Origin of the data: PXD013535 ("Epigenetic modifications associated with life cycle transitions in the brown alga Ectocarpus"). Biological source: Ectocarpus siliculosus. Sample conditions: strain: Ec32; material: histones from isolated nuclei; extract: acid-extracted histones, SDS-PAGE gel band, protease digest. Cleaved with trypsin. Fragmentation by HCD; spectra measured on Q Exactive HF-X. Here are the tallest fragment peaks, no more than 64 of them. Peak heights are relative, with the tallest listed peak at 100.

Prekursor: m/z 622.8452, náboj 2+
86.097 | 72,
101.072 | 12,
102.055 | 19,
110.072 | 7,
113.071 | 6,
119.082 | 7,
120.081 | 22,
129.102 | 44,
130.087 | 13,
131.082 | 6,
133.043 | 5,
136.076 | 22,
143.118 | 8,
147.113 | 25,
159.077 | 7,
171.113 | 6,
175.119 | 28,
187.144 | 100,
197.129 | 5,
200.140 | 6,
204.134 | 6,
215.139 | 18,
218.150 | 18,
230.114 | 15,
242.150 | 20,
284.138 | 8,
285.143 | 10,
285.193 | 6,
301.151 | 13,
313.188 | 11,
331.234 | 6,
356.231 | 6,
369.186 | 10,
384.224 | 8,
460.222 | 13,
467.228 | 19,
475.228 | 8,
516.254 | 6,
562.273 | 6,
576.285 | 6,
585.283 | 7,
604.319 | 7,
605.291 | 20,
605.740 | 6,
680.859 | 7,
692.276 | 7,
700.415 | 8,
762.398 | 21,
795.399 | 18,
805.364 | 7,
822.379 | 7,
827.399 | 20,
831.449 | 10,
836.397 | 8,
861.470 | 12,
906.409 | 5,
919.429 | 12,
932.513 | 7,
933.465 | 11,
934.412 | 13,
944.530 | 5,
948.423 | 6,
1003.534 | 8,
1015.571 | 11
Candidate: AGLAAVSAASEIGK, 99%
Formula: C53H93N15O19 | Calculated mass: 1243.6772 Da | Matched intensity: 35% | Observed mass: 1243.676 Da
Peak assignments:
86.097 | 72 = L/I immonium,
101.072 | 12 = a2,
102.055 | 19 = E immonium,
110.072 | 7 = unknown,
113.071 | 6 = unknown,
119.082 | 7 = unknown,
120.081 | 22 = unknown,
129.102 | 44 = y1-H2O,
130.087 | 13 = y1-NH3,
131.082 | 6 = unknown,
133.043 | 5 = unknown,
136.076 | 22 = unknown,
143.118 | 8 = unknown,
147.113 | 25 = y1,
159.077 | 7 = unknown,
171.113 | 6 = unknown,
175.119 | 28 = unknown,
187.144 | 100 = unknown,
197.129 | 5 = unknown,
200.140 | 6 = unknown,
204.134 | 6 = y2,
215.139 | 18 = unknown,
218.150 | 18 = unknown,
230.114 | 15 = internal SAA,
242.150 | 20 = b3,
284.138 | 8 = unknown,
285.143 | 10 = unknown,
285.193 | 6 = a4,
301.151 | 13 = unknown,
313.188 | 11 = b4,
331.234 | 6 = unknown,
356.231 | 6 = a5,
369.186 | 10 = unknown,
384.224 | 8 = b5,
460.222 | 13 = unknown,
467.228 | 19 = unknown,
475.228 | 8 = unknown,
516.254 | 6 = unknown,
562.273 | 6 = unknown,
576.285 | 6 = unknown,
585.283 | 7 = unknown,
604.319 | 7 = unknown,
605.291 | 20 = unknown,
605.740 | 6 = unknown,
680.859 | 7 = unknown,
692.276 | 7 = unknown,
700.415 | 8 = unknown,
762.398 | 21 = y8,
795.399 | 18 = unknown,
805.364 | 7 = unknown,
822.379 | 7 = unknown,
827.399 | 20 = unknown,
831.449 | 10 = unknown,
836.397 | 8 = unknown,
861.470 | 12 = y9,
906.409 | 5 = unknown,
919.429 | 12 = unknown,
932.513 | 7 = y10,
933.465 | 11 = unknown,
934.412 | 13 = unknown,
944.530 | 5 = unknown,
948.423 | 6 = unknown,
1003.534 | 8 = y11,
1015.571 | 11 = unknown